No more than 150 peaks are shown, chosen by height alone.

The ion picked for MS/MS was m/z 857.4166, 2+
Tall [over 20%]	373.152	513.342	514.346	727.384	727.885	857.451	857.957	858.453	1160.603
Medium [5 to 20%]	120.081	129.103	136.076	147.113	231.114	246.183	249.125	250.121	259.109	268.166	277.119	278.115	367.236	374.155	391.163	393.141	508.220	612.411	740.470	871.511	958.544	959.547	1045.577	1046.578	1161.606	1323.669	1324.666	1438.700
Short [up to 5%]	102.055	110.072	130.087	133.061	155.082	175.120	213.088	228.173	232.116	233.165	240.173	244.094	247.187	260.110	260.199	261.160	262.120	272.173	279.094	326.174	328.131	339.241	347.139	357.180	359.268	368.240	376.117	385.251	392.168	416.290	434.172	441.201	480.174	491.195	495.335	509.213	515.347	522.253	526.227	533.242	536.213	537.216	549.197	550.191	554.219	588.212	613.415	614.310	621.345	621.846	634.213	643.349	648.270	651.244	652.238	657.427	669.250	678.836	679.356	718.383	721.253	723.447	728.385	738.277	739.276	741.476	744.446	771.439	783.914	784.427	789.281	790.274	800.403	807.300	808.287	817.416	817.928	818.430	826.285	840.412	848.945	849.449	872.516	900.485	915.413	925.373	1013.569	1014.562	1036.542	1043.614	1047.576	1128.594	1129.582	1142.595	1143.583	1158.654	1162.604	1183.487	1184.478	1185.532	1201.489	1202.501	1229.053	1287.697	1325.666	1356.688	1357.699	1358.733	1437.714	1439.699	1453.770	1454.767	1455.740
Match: EFNYDSSMQVPGIVK - 0.99
Calculated monoisotopic mass: 1712.8080 Da; Error: +6.2 ppm; Explained intensity: 60%; Bonds covered: 13 of 14; From protein: Large ribosomal subunit protein uL5 (rplE, Q72CG8); Residues: 19-33
Annotated peaks: 147.11 y1, 246.18 y2, 359.27 y3, 416.29 y4, 513.34 y5, 612.41 y6, 740.47 y7, 871.51 y8, 958.54 y9, 1045.58 y10, 1160.60 y11, 1323.67 y12, 1437.71 y13, 277.12 b2, 391.16 b3, 669.25 b5, 1201.49 b10, 129.10 y1-H2O, 130.09 y1-NH3, 228.17 y2-H2O, 723.45 y7-NH3, 1142.60 y11-H2O, 1143.58 y11-NH3, 259.11 b2-H2O, 373.15 b3-H2O, 536.21 b4-H2O, 651.24 b5-H2O, 738.28 b6-H2O, 826.29 b7-NH3, 1183.49 b10-H2O, 102.06 a1, 249.13 a2, 155.08 internal-PG, 250.12 internal-NY-CO, 262.12 internal-FN, 268.17 internal-PGI, 278.12 internal-NY, 347.14 internal-SMQ, 367.24 internal-VPGI, 393.14 internal-NYD, 434.17 internal-SSMQ, 480.17 internal-NYDS, 120.08 Imm-F, 136.08 Imm-Y, 247.19 y2 M+1, 260.11 b2-H2O M+1, 368.24 internal-VPGI M+1, 374.16 b3-H2O M+1, 392.17 b3 M+1, 514.35 y5 M+1, 515.35 y5 M+2, 537.22 b4-H2O M+1, 613.42 y6 M+1, 739.28 b6-H2O M+1, 741.48 y7 M+1, 872.52 y8 M+1, 959.55 y9 M+1, 1046.58 y10 M+1, 1047.58 y10 M+2, 1161.61 y11 M+1, 1162.60 y11 M+2, 1202.50 b10 M+1, 1324.67 y12 M+1, 1325.67 y12 M+2
Probably co-isolated: FLPDIDLEKEEIPR, charge 2, m/z 857.46; its peaks: 175.12 y1, 261.16 b2, 272.17 y2, 643.35 y5, 771.44 y6, 900.49 y7, 1013.57 y8, 1128.59 y9

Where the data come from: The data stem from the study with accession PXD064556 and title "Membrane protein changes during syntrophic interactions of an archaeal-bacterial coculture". Species listed for the study: Nitratidesulfovibrio vulgaris str. Hildenborough and Methanococcus maripaludis S2. For digestion, trypsin was used. Peptides were fragmented with HCD and the spectra were recorded on Orbitrap Exploris 480.